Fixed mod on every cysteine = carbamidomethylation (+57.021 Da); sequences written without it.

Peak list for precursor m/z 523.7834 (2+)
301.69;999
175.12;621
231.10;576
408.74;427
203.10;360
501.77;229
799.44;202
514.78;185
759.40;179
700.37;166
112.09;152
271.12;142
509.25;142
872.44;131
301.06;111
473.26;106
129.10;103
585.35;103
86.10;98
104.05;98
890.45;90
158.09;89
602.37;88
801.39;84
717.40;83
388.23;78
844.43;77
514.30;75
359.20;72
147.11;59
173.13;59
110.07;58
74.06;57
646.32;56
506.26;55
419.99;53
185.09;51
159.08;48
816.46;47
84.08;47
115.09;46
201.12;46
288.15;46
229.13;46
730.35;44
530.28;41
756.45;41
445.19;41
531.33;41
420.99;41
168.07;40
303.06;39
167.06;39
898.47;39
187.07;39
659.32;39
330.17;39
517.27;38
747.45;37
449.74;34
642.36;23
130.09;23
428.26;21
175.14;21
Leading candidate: TEVDASLRR
Certainty: confident
Modified residues: none; Chemical formula: C42H75N15O16; Theoretical neutral mass: 1045.5516 Da; Backbone bonds with an ion: 6 of 8; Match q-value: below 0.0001; From protein: Aldo/keto reductase (FRAAL0602, Q0RT27); Protein positions: 103-111; Neutral mass: 1045.552 Da; Order not fixed by the main ion series: S6-R8
Annotation:
- a1, 74.06
- imm. L/I, 86.10
- imm. R-NH3, 112.09
- y1-NH3, 158.09
- internal-AS, 159.08
- internal-SL-CO, 173.13
- y1, 175.12
- internal-DA, 187.07
- internal-SL, 201.12
- a2, 203.10
- b2, 231.10
- y5++, 301.69
- b3, 330.17
- y6++, 359.20
- y7++, 408.74
- internal-ASLR, 428.26
- b4, 445.19
- y8++, 473.26
- y4-NH3, 514.30
- precursor-H2O++, 514.78
- y4, 531.33
- y5-NH3, 585.35
- y5, 602.37
- y6-NH3, 700.37
- y6, 717.40
- y7-NH3, 799.44
- y7, 816.46
- b8, 872.44
Likely co-fragmented peptide: MRIEEAAAR (2+, m/z 523.77): b2 288.15, y4 388.23, y5 517.27, b4 530.28, y6 646.32, b5 659.32, b6 730.35, y7 759.40, b7 801.39

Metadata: Species of origin: Frankia alni ACN14a. The digesting enzyme was trypsin. The measurements were made on Q Exactive.